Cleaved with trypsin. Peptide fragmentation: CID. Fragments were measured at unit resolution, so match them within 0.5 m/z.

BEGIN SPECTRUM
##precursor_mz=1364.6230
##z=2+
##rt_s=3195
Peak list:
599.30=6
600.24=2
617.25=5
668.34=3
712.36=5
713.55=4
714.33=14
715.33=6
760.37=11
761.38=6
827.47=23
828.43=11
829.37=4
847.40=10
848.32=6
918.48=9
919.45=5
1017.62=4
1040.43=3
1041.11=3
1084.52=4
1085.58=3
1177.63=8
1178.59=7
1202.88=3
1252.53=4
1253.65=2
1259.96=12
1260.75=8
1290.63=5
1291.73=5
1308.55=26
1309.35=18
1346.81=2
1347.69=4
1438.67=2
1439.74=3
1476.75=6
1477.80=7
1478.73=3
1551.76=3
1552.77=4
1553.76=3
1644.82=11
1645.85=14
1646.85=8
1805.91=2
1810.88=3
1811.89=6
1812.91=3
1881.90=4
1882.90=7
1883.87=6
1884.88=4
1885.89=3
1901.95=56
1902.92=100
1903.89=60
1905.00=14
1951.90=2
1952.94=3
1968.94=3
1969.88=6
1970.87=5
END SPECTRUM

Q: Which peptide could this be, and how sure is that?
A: LPPC(cam)MLDPC(cam)PAGEIC(cam)VASPNWSTR (confidence 0.99)

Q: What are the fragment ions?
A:
b5 599.30
b5 M+1 600.24
b6 712.36
y6 760.37
y6 M+1 761.38
b7 827.47
b7 M+1 828.43
y7 847.40
y7 M+1 848.32
y8 918.48
y8 M+1 919.45
y9 1017.62
b9 1084.52
b9 M+1 1085.58
y10 1177.63
b11 1252.53
b11 M+1 1253.65
y22 2+ 1259.96
y11 1290.63
y23 2+ 1308.55
b13 1438.67
y13 1476.75
y13 M+1 1477.80
b14 1551.76
y15 1644.82
b16 1810.88
b17 1881.90
y17 1901.95
b18-NH3 1951.90
b18-NH3 M+1 1952.94
b18 1968.94

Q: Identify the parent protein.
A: EGF-like domain-containing protein (CHLRE_12g489300v5, A0A2K3D287), residues 233 to 256.

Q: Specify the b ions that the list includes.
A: b5, b6, b7, b9, b11, b13, b14, b16, b17 and b18.

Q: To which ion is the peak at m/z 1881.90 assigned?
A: Ion b17 is the peak at m/z 1881.90: the first 17 residues (LPPCMLDPCPAGEICVA), charge 1+.

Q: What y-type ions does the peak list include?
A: y6, y7, y8, y9, y10, y11, y13, y15, y17, y22 and y23.